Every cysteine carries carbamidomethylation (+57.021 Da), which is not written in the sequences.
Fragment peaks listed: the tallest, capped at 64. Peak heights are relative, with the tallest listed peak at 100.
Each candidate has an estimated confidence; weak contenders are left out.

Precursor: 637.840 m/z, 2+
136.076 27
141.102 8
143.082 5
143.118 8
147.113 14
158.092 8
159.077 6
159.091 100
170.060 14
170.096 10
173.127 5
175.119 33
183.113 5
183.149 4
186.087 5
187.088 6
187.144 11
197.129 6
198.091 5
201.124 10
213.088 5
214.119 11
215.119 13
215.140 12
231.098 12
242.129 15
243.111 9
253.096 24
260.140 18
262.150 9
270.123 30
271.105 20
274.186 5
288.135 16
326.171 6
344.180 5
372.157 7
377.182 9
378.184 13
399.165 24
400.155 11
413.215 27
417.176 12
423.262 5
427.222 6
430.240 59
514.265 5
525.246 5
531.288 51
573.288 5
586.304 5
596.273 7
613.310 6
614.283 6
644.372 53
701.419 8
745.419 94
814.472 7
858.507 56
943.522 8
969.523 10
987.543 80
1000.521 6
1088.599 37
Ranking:
1) WTELTITPGTR (prob. 99%)
PTMs: none
Intensity explained: 68%
Backbone bonds with an ion: 8 of 10
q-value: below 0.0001
Protein: Transmembrane protein (Rmet_1074, Q1LPG6)
Residues: 326-336
Species: Cupriavidus metallidurans
Neutral mass: 1273.665 Da
Fragment assignments: 159.09 -> imm W, 745.42 -> y7, 987.54 -> y9, 430.24 -> y4, 858.51 -> y8, 644.37 -> y6, 531.29 -> y5, 1088.60 -> y10, 175.12 -> y1, 270.12 -> b2-H2O, 413.22 -> y4-NH3, 399.17 -> b3-H2O, 260.14 -> a2, 288.14 -> b2, 231.10 -> int TE, 215.14 -> int LT, 417.18 -> b3, 187.14 -> int LT-CO, 158.09 -> y1-NH3, 159.08 -> int GT, 326.17 -> int TEL-H2O, 197.13 -> int LT-H2O, 344.18 -> int TEL, 514.27 -> y5-NH3, 213.09 -> int TE-H2O

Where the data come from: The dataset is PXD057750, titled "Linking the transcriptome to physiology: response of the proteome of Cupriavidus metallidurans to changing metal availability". Sample: Cupriavidus metallidurans CH34. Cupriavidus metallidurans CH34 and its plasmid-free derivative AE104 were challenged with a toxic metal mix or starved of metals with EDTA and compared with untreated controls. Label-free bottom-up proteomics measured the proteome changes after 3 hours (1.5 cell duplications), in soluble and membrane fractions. Conditions of this sample: medium: Tris-buffered mineral salt medium with sodium gluconate. Peptides were generated by digestion with trypsin. Which instrument and fragmentation? Orbitrap Exploris 480 and HCD.